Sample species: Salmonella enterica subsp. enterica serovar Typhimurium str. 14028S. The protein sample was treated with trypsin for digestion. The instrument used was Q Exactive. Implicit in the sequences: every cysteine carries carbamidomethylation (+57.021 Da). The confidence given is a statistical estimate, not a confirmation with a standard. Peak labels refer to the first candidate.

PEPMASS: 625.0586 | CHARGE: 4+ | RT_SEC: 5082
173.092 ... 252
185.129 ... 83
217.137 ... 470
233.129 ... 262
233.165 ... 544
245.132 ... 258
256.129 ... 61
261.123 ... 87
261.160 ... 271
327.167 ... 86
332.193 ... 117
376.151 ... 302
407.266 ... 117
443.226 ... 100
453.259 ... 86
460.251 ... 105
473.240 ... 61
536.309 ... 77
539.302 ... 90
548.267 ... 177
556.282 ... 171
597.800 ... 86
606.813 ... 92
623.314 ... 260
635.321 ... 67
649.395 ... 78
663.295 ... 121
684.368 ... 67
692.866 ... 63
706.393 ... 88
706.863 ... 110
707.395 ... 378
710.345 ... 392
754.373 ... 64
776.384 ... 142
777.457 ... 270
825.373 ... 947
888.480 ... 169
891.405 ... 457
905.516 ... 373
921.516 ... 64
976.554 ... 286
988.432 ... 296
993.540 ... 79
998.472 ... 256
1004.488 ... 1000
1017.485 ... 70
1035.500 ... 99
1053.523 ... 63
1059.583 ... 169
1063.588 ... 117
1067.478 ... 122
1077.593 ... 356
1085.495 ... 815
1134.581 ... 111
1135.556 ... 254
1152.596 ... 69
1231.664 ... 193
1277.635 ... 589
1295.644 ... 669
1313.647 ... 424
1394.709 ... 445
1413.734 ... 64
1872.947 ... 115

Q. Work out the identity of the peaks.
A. 332.193 y3 +NAK; 460.251 y4 +Q; 623.314 y5 +Y; 710.345 y6 +S; 825.373 y7 +D; 988.432 y8 +Y; 1085.495 y9 +P; 1053.523 y18++; 261.160 b2 +FI; 635.321 b5 +MDK; 998.472 b8 +HPE; 556.282 b9++ +I; 606.813 b10++ +T; 1313.647 b11 +T; 706.863 b12++ +V; 443.226 y4-NH3; 1067.478 y9-H2O; 754.373 b6-H2O; 597.800 b10-H2O++; 1295.644 b11-H2O; 1394.709 b12-H2O; 233.165 a2; 233.129 int(PY-CO); 261.123 int(PY); 376.151 int(PYD)

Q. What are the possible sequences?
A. FIMDKHPEITTVPYDSYQNAK - near certain
Apparently also in the isolation window: IMIDLDGTENK (2+, m/z 624.81): 245.132 b2; 473.240 b4; 548.267 y5; 663.295 y6; 891.405 y8; 1004.488 y9